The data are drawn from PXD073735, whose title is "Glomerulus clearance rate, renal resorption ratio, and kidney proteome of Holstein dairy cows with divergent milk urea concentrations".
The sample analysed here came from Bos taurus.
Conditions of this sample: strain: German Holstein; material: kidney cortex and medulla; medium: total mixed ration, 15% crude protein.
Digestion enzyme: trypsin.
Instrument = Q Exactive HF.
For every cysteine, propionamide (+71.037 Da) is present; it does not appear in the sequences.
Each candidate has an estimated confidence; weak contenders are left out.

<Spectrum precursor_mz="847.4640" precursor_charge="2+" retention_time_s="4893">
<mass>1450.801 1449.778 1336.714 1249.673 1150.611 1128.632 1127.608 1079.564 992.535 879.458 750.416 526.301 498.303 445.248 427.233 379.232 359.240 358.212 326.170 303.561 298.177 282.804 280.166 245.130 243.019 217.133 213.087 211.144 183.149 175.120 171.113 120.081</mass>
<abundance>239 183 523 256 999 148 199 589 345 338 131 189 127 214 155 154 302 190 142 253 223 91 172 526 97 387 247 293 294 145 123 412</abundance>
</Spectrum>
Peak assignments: 175.120 = y1; 359.240 = y3; 750.416 = y6; 879.458 = y7; 992.535 = y8; 1079.564 = y9; 1150.611 = y10; 1249.673 = y11; 1336.714 = y12; 1449.778 = y13; 245.130 = b2; 358.212 = b3; 445.248 = b4; 427.233 = b4-H2O; 526.301 = b5-H2O; 217.133 = a2; 171.113 = internal-VA; 183.149 = internal-PL-CO; 211.144 = internal-PL; 280.166 = internal-PLS-H2O; 298.177 = internal-PLS; 120.081 = immonium F
Suggested sequence: FPLSVASIEYLDALR
Match confidence: confident, 99%
Calculated mass: 1692.9087 Da; Mass error: +2.8 ppm; Bonds covered: 10 of 14; Protein: N-acetylgalactosamine-6-sulfatase (GALNS, A0AAA9U1E9); Organism: Bos taurus; Residues whose order the peaks leave open: F1-P2, Y10-D12, A13-L14